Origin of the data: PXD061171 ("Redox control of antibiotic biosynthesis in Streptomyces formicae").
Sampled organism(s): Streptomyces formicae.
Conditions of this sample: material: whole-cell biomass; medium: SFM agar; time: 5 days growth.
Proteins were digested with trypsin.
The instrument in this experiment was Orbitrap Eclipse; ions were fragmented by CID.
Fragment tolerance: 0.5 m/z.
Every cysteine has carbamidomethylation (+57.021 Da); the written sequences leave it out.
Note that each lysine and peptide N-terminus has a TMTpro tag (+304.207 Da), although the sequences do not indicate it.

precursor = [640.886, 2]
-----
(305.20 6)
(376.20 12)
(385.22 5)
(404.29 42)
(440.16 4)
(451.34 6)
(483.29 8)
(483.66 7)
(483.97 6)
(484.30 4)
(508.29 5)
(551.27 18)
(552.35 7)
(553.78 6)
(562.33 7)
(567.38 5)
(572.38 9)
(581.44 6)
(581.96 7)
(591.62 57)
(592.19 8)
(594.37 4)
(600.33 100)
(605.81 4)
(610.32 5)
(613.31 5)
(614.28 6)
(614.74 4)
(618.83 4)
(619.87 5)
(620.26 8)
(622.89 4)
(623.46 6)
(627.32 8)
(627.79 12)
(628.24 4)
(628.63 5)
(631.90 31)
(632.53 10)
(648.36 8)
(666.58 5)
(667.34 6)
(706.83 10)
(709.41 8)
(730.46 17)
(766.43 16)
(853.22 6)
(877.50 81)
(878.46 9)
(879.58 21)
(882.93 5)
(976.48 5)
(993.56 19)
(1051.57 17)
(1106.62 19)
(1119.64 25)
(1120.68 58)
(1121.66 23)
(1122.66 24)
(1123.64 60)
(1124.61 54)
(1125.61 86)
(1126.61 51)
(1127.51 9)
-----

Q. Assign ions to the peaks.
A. y(5) at 572.38, y(7) +SA at 730.46, y(8) +F at 877.50, b(1) +V at 404.29, b(2) +F at 551.27, b(4) +SA at 709.41, b(5) +G at 766.43, b(6) +I at 879.58, b(7) +N at 993.56, b(8) +L at 1106.62, y(3)-NH3 at 385.22, b(3)-H2O at 620.26, b(7)-NH3 at 976.48, a(1) at 376.20, a(3) at 610.32, parent-H2O^2 at 631.90, b(2) 13C at 552.35, y(8) 13C at 878.46

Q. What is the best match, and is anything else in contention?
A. VFSAGINLR (99%)

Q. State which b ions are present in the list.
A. b1, b2, b4, b5, b6, b7 and b8.

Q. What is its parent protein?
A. Enoyl-CoA hydratase (KY5_6275, A0A291QIL3), residues 224 to 232.

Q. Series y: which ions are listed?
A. y5, y7 and y8.